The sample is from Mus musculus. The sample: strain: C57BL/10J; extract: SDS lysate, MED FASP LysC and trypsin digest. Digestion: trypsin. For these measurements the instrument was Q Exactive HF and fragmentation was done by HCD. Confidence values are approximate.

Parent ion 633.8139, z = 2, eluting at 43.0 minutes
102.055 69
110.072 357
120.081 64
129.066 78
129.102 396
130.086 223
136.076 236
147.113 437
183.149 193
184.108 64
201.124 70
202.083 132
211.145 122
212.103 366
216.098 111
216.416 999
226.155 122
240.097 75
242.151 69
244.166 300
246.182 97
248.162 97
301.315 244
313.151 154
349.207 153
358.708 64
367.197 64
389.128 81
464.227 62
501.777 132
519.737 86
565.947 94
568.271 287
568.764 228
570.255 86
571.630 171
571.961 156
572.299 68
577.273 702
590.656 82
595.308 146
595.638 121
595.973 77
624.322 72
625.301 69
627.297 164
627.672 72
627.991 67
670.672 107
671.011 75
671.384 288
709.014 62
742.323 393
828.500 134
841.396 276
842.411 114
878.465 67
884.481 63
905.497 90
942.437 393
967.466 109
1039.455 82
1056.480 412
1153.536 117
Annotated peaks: 147.113 -> y1 | 248.162 -> y2 | 349.207 -> y3 | 464.227 -> y4 | 627.297 -> y5 | 742.323 -> y6 | 841.396 -> y7 | 942.437 -> y8 | 1056.480 -> y9 | 1153.536 -> y10 | 577.273 -> y10++ | 211.145 -> b2 | 129.102 -> y1-H2O | 130.086 -> y1-NH3 | 1039.455 -> y9-NH3 | 519.737 -> y9-H2O++ | 568.271 -> y10-H2O++ | 568.764 -> y10-NH3++ | 183.149 -> a2 | 625.301 -> parent-NH3++ | 184.108 -> internal PN-CO | 201.124 -> internal TV | 212.103 -> internal PN | 216.098 -> internal NT | 313.151 -> internal PNT | 136.076 -> Imm-Y
What it could be:
1. LPNTVDYDTTK - 0.99
Share of listed intensity explained: 53%; Protein match: BMP/retinoic acid-inducible neural-specific protein 3 (Brinp3, Q499E0); Protein's organism: Mus musculus; Order not shown by the fragments: none